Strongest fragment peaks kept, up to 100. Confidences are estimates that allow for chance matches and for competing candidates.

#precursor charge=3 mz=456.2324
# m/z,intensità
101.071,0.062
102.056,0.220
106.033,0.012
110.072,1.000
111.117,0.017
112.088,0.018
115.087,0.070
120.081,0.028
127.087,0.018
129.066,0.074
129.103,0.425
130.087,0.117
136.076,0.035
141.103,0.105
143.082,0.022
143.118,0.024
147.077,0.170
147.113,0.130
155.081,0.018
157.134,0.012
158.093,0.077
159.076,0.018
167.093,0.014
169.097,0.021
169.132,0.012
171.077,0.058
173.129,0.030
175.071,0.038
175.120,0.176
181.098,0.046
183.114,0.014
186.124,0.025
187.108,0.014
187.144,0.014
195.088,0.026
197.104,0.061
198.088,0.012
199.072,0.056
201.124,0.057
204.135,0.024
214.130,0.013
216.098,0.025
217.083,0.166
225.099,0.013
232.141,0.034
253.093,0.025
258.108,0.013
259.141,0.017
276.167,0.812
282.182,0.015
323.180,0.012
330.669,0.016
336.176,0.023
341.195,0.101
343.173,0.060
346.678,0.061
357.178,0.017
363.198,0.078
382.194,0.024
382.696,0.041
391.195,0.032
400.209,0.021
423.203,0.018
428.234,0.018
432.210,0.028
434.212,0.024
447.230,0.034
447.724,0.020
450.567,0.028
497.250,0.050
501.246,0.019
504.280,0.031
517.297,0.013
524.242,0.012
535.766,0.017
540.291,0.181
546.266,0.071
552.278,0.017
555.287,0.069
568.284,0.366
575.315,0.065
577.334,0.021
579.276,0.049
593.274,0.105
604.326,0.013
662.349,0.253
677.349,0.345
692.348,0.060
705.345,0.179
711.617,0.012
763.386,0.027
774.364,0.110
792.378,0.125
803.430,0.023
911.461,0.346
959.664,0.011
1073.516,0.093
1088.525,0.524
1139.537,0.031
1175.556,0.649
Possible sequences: {"GREPGAHSALDTR": "99%"}
Precursor mass error: +0.3 ppm; Source protein: Secretogranin-1 (Chgb, P16014); Position in protein: 421-433; Taxon: Mus musculus; Measured neutral mass: 1365.675 Da; Order taken from the database: G1-R2, P4-G5
Fragment ions: 110.072 is imm H, 276.167 is y2, 1175.556 is b12-NH3, 568.284 is b6, 677.349 is a7, 662.349 is y6, 102.056 is imm E, 540.291 is a6, 705.345 is b7, 175.120 is y1, 217.083 is internal DT, 792.378 is b8, 774.364 is b8-H2O, 1073.516 is b11-H2O, 158.093 is y1-NH3, 129.066 is internal GA, 546.266 is b11++, 575.315 is y5, 101.071 is internal GA-CO, 197.104 is b2-NH3, 343.173 is b3, 199.072 is internal DT-H2O, 497.250 is b5, 391.195 is y3, 504.280 is y4, 432.210 is b9++, 400.209 is y7++, 423.203 is b4-NH3, 127.087 is internal PG-CO, 112.088 is imm R-NH3, 155.081 is internal PG, 159.076 is internal SA, 259.141 is y2-NH3, 214.130 is b2, 225.099 is internal HS

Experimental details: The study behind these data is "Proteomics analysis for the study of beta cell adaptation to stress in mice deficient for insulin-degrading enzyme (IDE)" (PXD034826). Origin (species): Mus musculus. Recorded for this sample: strain: NOD; material: pancreatic islets. Proteins were proteolysed with trypsin. Source instrument: timsTOF. Multiply charged fragments may be listed at their singly charged m/z, since the data were charge-deconvoluted.